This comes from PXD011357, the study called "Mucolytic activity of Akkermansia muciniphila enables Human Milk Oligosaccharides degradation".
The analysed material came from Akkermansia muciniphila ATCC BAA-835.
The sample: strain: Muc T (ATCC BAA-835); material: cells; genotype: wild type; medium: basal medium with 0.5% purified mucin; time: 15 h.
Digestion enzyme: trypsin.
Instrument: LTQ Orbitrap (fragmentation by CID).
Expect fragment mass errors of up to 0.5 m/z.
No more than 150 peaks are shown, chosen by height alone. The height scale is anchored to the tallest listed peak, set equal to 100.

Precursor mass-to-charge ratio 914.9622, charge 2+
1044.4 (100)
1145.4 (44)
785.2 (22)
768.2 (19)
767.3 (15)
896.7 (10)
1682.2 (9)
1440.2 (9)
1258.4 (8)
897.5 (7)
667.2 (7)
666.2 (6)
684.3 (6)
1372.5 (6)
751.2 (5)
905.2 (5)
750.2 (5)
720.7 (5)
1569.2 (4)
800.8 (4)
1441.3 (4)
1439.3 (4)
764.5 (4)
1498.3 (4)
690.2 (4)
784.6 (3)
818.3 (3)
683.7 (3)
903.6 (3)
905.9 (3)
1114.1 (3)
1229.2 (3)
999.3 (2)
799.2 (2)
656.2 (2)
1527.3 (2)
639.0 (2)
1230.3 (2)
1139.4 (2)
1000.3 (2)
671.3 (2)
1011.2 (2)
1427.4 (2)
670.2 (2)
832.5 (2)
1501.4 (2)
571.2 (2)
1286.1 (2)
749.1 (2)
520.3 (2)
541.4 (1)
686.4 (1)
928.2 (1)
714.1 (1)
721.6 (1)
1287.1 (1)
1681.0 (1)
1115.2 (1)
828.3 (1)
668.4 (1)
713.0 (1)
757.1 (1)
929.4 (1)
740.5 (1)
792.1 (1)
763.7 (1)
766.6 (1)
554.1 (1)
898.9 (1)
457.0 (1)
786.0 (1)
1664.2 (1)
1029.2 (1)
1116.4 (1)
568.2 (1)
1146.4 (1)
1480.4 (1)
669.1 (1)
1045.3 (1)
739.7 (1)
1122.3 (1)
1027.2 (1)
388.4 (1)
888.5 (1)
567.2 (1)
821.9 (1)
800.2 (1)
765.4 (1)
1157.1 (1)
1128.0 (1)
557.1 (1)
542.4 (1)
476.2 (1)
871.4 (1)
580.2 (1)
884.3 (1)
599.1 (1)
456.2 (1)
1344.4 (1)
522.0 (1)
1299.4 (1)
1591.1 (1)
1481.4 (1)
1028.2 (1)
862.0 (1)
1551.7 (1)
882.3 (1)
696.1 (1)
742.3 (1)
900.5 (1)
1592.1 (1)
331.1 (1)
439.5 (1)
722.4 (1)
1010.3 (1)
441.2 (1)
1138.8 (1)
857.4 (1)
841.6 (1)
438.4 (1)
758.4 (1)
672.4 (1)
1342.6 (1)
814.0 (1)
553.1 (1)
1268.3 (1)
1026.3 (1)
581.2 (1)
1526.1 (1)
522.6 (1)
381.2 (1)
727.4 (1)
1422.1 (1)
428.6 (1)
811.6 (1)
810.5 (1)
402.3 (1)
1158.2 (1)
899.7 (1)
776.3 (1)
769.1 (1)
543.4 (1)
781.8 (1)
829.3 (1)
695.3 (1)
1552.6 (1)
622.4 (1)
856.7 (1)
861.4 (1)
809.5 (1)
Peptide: EVVENLTPEQC(+57.02)QAALK (99%)
Modifications: carbamidomethylation on C11; Molecular formula: C77H129N21O28S; Monoisotopic mass: 1827.9037 Da; Precursor error: +3.4 ppm; Share of listed intensity explained: 57%; Cleavages seen: 8 of 15; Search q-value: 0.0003; Species: Akkermansia muciniphila; Neutral mass: 1827.910 Da
Ions assigned:
1044.4 → y9
1145.4 → y10
785.2 → b7
768.2 → b7-NH3
767.3 → b7-H2O
1258.4 → y11
667.2 → b6-NH3
666.2 → b6-H2O
684.3 → b6
1372.5 → y12
751.2 → y13 2+
800.8 → y14 2+
690.2 → y6
818.3 → y7
905.9 → prec-H2O 2+
656.2 → a6
668.4 → b6-NH3 isotope
1146.4 → y10 isotope
1045.3 → y9 isotope
769.1 → b7-NH3 isotope